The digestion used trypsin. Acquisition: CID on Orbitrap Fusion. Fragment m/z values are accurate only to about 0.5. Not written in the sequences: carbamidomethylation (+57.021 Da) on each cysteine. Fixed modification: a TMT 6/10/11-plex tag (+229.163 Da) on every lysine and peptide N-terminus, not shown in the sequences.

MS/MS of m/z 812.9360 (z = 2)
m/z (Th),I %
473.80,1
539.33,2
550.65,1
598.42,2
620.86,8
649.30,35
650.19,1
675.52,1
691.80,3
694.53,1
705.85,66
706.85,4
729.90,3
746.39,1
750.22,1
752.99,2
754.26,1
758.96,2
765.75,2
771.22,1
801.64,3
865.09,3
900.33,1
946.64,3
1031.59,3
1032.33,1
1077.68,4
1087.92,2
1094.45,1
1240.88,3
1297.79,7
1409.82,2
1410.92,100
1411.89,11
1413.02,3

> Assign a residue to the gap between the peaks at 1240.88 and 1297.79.
The two peaks differ by 56.91; this matches glycine (G), residue mass 57.02.

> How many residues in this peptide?
A total of 13 residues.

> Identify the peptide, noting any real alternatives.
FGQLAAEMYGIPV
Reliability: near certain

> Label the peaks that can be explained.
675.52 is b4, 946.64 is b7, 1077.68 is b8, 1240.88 is b9, 1297.79 is b10, 1410.92 is b11, 1411.89 is b11+i

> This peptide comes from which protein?
Formimidoyltransferase-cyclodeaminase (PAPYR_10839, A0ABQ8U6W1), residues 111 to 123.

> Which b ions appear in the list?
b4, b7, b8, b9, b10 and b11.